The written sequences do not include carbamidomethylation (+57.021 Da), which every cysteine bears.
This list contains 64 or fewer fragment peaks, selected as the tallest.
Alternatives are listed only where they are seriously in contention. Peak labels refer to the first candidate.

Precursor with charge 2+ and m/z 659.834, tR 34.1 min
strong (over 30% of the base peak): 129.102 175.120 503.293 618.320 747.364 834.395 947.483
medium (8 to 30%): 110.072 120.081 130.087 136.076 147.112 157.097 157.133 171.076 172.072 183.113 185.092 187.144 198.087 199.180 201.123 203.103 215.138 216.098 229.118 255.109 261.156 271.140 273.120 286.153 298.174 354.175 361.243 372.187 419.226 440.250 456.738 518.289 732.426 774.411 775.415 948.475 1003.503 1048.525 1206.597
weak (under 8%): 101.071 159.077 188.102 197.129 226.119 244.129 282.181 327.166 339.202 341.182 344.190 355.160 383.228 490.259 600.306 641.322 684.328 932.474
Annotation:
- 129.102: a2+
- 157.097: b2+
- 159.077: int. GT
- 172.072: int. GN
- 175.120: y1+
- 183.113: int. LS-H2O
- 187.144: int. TL-CO
- 188.102: int. NT-CO
- 197.129: int. TL-H2O
- 198.087: int. NT-H2O
- 201.123: int. LS
- 215.138: int. TL
- 216.098: int. NT
- 255.109: int. GNT-H2O
- 271.140: b3+
- 273.120: int. GNT
- 344.190: a4+
- 354.175: b4-H2O+
- 355.160: b4-NH3+
- 372.187: b4+
- 503.293: y5+
- 600.306: y6-H2O+
- 618.320: y6+
- 747.364: y7+
- 834.395: y8+
- 947.483: y9+
- 1048.525: y10+
Leading candidate: VGNTLSEN(+0.98)GTVAR [99%]
Modified residues: deamidation on N8
Chemical formula: C53H91N17O22
Calculated mass: 1317.6525 Da
Explained intensity: 61%
Residues whose order the peaks leave open: V1-G2, G9-A12

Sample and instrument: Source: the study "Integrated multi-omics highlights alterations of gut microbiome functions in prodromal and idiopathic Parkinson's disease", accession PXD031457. Peptides were produced with trypsin as the protease. The instrument in this experiment was Q Exactive HF.